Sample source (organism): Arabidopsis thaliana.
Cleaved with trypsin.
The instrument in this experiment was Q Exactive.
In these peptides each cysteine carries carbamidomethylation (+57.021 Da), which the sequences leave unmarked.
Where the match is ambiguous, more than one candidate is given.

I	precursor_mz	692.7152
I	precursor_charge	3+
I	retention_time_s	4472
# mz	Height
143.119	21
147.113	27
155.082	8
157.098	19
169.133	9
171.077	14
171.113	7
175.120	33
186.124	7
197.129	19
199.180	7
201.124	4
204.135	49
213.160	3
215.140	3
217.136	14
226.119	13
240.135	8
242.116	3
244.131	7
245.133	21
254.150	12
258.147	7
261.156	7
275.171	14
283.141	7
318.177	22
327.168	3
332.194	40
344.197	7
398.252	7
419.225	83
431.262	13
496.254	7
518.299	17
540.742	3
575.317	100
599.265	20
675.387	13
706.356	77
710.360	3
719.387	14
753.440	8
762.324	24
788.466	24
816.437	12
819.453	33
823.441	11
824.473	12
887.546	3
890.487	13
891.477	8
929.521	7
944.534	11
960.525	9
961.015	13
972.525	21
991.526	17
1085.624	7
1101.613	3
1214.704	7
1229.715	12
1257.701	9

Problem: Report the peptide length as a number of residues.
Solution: 22 residues in total.

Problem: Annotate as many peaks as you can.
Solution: {"y1": 147.113, "int PG": 155.082, "b2": 157.098, "y2-H2O": 186.124, "int LT-H2O": 197.129, "int VT": 201.124, "y2": 204.135, "int VL": 213.160, "int LT": 215.140, "int LM-CO": 217.136, "int GVS-H2O": 226.119, "b3-H2O": 240.135, "int GVS": 244.131, "int LM": 245.133, "int PGV": 254.150, "b3": 258.147, "y3": 275.171, "b4-H2O": 327.168, "y4": 332.194, "y5": 419.225, "y6": 518.299, "y7": 575.317, "y8": 706.356, "b7": 719.387, "b8": 816.437, "y9": 819.453, "y10": 890.487, "a10": 944.534, "y20++": 960.525, "b10": 972.525, "y11": 991.526, "b11": 1085.624, "b13": 1257.701}

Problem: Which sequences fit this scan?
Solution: GVTSAFRPGVLTALMGVSGAGK
Estimated probability: 99%

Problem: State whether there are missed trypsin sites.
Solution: Zero.

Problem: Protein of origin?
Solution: ABC transporter G family member 35 (ABCG35, Q7PC86), residues 870 to 891; it is shared, with other genes numbering 3.